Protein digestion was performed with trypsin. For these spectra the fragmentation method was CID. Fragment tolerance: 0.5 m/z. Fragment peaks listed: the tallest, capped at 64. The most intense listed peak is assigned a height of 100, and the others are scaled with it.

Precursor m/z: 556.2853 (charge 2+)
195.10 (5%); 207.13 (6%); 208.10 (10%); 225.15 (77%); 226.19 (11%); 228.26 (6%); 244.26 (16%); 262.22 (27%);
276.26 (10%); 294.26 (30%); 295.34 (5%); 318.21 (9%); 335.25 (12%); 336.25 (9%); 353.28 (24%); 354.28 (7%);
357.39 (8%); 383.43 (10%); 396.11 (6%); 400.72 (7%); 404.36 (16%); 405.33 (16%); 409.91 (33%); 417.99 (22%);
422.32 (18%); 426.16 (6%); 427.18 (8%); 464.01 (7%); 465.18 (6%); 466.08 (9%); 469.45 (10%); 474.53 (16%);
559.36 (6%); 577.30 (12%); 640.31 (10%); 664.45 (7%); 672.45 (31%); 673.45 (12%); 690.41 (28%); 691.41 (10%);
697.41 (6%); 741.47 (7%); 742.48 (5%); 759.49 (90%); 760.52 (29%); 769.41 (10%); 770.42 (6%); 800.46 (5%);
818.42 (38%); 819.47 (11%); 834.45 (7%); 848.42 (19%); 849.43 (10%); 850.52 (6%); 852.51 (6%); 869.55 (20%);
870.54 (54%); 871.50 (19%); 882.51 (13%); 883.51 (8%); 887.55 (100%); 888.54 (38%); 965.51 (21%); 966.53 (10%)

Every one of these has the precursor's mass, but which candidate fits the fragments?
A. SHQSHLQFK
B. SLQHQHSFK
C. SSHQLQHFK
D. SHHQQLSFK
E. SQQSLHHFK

The answer is A, SHQSHLQFK. Number of matched b and y ions: 13 for A, 5 for B, 10 for C, 6 for D and 4 for E.

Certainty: very high, 99%
Fragment ions:
y(7) 887.55
y(6) 759.49
b(2) 225.15
y(7)-NH3 870.54
y(7) 13C 888.54
b(7) 818.42
b(7)^2 409.91
y(5) 672.45
y(2) 294.26
y(6) 13C 760.52
b(6) 690.41
b(3) 353.28
b(8) 965.51
y(7)-H2O 869.55
y(7)-NH3 13C 871.50
y(3) 422.32
y(3)-NH3 405.33
y(3)-H2O 404.36
y(5) 13C 673.45
b(5) 577.30
b(3)-H2O 335.25
b(7) 13C 819.47
b(8) 13C 966.53
y(2)-H2O 276.26
b(6) 13C 691.41
y(6)-H2O 741.47
b(3) 13C 354.28
b(5)-H2O 559.36
b(2)-H2O 207.13
b(7)-H2O 800.46